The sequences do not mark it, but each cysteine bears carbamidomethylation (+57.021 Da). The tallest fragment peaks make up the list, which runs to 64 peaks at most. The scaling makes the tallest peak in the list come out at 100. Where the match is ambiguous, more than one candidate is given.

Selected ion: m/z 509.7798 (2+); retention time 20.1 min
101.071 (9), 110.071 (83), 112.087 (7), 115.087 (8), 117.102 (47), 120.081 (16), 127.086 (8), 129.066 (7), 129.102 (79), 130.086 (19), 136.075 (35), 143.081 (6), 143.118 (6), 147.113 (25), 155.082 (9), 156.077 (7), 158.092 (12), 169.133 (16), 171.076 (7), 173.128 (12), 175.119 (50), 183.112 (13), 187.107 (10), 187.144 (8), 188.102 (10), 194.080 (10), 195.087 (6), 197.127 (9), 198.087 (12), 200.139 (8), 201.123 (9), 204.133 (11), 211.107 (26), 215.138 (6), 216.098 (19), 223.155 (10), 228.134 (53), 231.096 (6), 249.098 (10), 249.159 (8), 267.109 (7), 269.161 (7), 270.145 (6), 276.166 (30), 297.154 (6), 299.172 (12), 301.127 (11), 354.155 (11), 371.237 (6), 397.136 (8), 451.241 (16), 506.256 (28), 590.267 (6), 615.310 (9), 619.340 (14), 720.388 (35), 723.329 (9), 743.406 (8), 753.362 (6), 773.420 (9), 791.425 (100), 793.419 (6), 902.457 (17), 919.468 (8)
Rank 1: VQATLTETR
Probability correct: 0.99
Runners-up: none in contention
Precursor error: -0.4 ppm; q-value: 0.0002; Residues whose order the peaks leave open: V1-Q2, T6-E7
Peak identities:
  175.119 y1
  276.166 y2
  506.256 y4
  619.340 y5
  720.388 y6
  791.425 y7
  228.134 b2
  299.172 b3
  158.092 y1-17
  773.420 y7-18
  902.457 y8-17
  451.241 y8-18^2+
  211.107 b2-17
  200.139 a2
  101.071 imm Q
  112.087 imm R-17

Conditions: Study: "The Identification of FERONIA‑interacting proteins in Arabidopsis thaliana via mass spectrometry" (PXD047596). Organism of origin: Arabidopsis thaliana. The enzyme used for digestion was trypsin. The mass spectrometer used was Q Exactive HF-X, with HCD as the fragmentation method.